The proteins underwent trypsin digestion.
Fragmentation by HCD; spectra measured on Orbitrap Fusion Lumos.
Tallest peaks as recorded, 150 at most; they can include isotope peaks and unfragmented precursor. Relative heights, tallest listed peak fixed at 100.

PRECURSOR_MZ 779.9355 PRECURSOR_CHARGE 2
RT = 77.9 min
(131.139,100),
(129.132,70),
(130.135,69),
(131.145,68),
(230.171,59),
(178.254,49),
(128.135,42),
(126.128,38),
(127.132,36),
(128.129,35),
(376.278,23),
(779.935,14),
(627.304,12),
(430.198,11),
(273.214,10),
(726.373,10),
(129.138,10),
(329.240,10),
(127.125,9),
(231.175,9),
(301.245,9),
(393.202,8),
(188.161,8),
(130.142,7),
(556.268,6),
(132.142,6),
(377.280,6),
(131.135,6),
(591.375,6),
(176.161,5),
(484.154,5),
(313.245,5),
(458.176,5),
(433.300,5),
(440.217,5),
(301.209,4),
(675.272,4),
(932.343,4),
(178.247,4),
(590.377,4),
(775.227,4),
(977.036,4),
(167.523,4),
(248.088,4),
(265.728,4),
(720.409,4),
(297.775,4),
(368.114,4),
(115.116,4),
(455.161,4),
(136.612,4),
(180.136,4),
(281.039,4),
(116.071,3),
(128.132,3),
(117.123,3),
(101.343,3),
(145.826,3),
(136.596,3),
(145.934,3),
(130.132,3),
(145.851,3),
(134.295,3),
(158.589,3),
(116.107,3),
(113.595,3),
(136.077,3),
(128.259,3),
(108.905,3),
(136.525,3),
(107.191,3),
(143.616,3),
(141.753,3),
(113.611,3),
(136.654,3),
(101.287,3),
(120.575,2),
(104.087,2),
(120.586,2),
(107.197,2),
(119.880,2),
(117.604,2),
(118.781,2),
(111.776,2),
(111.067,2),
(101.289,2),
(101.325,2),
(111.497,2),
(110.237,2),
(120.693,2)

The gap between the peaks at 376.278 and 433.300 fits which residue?
The gap comes to 57.022. The residue that fits is glycine (G), residue mass 57.021.

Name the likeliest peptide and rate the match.
[TMT6plex]-M[Dioxidation]YAVIETGGK[TMT6plex] 90%

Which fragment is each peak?
376.28 → y1
433.30 → y2
591.38 → y4
720.41 → y5
393.20 → b1
556.27 → b2
627.30 → b3
726.37 → b4
779.94 → p(2+)
136.08 → immonium Y
230.17 → cleaved tag
126.13 → reporter
127.13 → reporter
127.13 → reporter
128.13 → reporter
128.13 → reporter
128.14 → reporter
129.13 → reporter
129.14 → reporter
130.13 → reporter
130.14 → reporter
130.14 → reporter
131.14 → reporter
131.14 → reporter
131.15 → reporter
132.14 → reporter 13C
231.18 → cleaved tag 13C
377.28 → y1 13C

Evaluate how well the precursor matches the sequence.
Since the calculated m/z is 779.9312, the error works out to +5.5 ppm.